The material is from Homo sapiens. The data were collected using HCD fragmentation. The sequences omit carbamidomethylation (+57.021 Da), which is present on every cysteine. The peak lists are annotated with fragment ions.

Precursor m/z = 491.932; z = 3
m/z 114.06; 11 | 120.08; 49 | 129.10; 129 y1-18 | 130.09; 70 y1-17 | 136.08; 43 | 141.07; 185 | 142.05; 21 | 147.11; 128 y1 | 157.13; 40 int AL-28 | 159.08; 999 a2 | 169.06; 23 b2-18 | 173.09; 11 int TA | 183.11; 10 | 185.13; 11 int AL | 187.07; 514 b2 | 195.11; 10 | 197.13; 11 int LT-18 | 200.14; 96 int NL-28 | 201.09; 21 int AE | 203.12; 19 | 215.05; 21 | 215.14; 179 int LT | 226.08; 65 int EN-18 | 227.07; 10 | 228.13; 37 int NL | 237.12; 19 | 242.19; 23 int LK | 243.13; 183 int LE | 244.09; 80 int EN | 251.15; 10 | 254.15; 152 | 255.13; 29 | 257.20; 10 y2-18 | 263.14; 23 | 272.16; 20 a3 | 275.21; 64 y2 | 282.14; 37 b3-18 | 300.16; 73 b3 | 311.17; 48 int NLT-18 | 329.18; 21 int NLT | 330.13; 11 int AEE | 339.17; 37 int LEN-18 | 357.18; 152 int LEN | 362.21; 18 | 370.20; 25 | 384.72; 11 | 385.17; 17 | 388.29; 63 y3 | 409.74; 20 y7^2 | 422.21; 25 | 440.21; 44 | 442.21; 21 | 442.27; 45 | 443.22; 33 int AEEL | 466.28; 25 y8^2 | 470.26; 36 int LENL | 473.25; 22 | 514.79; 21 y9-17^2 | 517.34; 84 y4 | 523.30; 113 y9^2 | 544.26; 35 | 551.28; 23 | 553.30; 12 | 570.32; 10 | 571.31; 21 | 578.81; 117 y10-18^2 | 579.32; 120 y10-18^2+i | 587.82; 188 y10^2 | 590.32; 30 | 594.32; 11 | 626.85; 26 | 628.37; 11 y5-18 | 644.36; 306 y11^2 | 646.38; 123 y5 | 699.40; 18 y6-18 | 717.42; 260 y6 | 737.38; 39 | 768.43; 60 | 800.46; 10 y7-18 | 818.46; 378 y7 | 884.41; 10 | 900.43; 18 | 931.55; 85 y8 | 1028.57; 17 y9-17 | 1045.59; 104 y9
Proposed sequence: DALENLTAEELKK (99%)
Modifications: none
Molecular formula: C63H108N16O24
Calculated mass: 1472.7722 Da
Species: Homo sapiens